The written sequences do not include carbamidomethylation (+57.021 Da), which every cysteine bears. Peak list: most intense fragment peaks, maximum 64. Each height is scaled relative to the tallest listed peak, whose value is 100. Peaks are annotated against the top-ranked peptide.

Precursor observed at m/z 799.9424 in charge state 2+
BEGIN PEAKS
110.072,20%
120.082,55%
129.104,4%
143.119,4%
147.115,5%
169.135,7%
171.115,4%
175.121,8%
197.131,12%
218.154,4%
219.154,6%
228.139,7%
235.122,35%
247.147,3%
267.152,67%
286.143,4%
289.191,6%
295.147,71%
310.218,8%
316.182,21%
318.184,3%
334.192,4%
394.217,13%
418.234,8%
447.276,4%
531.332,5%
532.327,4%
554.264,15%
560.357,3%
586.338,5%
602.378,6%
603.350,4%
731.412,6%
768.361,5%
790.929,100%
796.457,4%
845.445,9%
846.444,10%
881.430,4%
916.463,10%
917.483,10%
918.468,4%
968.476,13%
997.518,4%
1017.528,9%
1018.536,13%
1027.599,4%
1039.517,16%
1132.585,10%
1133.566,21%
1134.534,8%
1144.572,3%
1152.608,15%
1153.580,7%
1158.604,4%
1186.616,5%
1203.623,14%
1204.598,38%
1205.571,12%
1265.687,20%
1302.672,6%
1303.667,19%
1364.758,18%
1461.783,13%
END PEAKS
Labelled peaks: 175.121 [y1 +R], 554.264 [y4 +SYE], 768.361 [y6 +VD], 968.476 [y8 +SI], 1039.517 [y9 +A], 1152.608 [y10 +L], 1265.687 [y11 +I], 1364.758 [y12 +V], 731.412 [y13^2 +P], 235.122 [b2 +HP], 334.192 [b3 +V], 447.276 [b4 +I], 560.357 [b5 +L], 316.182 [b3-H2O], 1027.599 [b10-H2O], 790.929 [p-H2O^2], 310.218 [int. PVI], 110.072 [Imm-H]
ID: HPVILASIVDSYER
Certainty: 99%
Modified residues: none; Elemental formula: C72H115N19O22; Monoisotopic mass: 1597.8464 Da; Source protein: Eukaryotic translation initiation factor 3 subunit F (EIF3F, O00303); Residues: 95-108; Organism: Homo sapiens; Observed mass: 1597.870 Da; Termini: one end was not made by the enzyme; Residues the ladder does not order: S7-I8, V9-D10, S11-E13

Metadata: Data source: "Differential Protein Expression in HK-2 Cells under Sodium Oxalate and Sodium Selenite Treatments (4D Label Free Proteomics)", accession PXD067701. This sample is of Homo sapiens origin. Experimental condition: strain: HK-2; material: cells. The peptides come from proteins digested with trypsin. Instrument = Q Exactive; fragmentation = HCD.